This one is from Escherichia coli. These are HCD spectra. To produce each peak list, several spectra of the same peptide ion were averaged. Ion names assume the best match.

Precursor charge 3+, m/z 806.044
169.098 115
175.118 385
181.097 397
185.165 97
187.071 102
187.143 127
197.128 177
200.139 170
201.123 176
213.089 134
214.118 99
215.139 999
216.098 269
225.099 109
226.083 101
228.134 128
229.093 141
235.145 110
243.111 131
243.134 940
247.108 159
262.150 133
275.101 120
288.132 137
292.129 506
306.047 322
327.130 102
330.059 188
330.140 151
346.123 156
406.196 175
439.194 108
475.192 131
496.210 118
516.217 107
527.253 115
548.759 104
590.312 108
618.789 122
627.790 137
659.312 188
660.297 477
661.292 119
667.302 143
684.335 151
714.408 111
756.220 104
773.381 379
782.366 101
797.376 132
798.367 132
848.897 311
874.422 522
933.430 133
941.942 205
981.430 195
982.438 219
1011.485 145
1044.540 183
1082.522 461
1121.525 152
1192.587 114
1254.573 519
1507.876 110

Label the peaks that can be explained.
346.123 [y3 +PDN[Deamidated]], 660.297 [y6 +GTR], 773.381 [y7 +I], 874.422 [y8 +T], 1011.485 [y9 +H], 1082.522 [y10 +A], 1254.573 [y12 +GD], 627.790 [y12 2+], 684.335 [y13 2+ +I], 798.367 [y15 2+ +NN], 848.897 [y16 2+ +T], 941.942 [y17 2+ +W], 243.134 [b2 +LE], 406.196 [b3 +Y], 618.789 [y12-H2O 2+], 933.430 [y17-NH3 2+], 215.139 [a2], 187.071 [internal DA], 200.139 [internal NI-CO], 213.089 [internal PD], 216.098 [internal TN], 228.134 [internal NI], 229.093 [internal NN], 288.132 [internal WT], 292.129 [internal YQ], 330.140 [internal TNN], 516.217 [internal WTNN], 661.292 [y6 isotope]

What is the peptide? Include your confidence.
LEYQWTNNIGDAHTIGTRPDN[Deamidated] (confidence 0.99)

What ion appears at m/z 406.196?
The ion b3 accounts for m/z 406.196: the first 3 residues (LEY), charge 1+.

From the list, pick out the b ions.
b2 and b3.